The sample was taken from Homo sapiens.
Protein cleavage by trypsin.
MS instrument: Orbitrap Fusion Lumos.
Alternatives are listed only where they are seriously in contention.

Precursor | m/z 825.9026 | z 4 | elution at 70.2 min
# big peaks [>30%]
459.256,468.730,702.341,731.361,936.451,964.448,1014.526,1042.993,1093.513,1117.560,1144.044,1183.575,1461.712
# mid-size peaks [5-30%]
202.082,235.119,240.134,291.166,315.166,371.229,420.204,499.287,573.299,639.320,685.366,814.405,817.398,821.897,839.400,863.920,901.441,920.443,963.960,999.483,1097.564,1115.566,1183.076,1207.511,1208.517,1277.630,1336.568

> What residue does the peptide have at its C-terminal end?
Residue: lysine (K).

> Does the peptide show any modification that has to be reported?
No reportable modification.

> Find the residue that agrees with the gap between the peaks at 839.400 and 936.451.
The peaks are 97.051 apart, matching proline (P) with residue mass 97.053.

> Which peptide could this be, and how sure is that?
1) KEIQWESLTTSAAEGAHPSPLMPHENPASGK (prob. 99%)

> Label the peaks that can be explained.
y3 +SGK: 291.166
y5 +PA: 459.256
y6 +N: 573.299
y7 +E: 702.341
y8 +H: 839.400
y8²⁺: 420.204
y9 +P: 936.451
y9²⁺: 468.730
y12 +PLM: 1277.630
y12²⁺: 639.320
y14 +PS: 1461.712
y14²⁺: 731.361
y17²⁺ +GAH: 863.920
y19²⁺ +AE: 963.960
y20²⁺ +A: 999.483
y21²⁺ +S: 1042.993
y22²⁺ +T: 1093.513
y23²⁺ +T: 1144.044
b3 +KEI: 371.229
b4 +Q: 499.287
b5 +W: 685.366
b6 +E: 814.405
b7 +S: 901.441
b8 +L: 1014.526
b9 +T: 1115.566
b17²⁺: 920.443
b21²⁺: 1117.560
b22²⁺ +M: 1183.076
b2-H2O: 240.134
b9-H2O: 1097.564
int. HP: 235.119
b22²⁺ 13C: 1183.575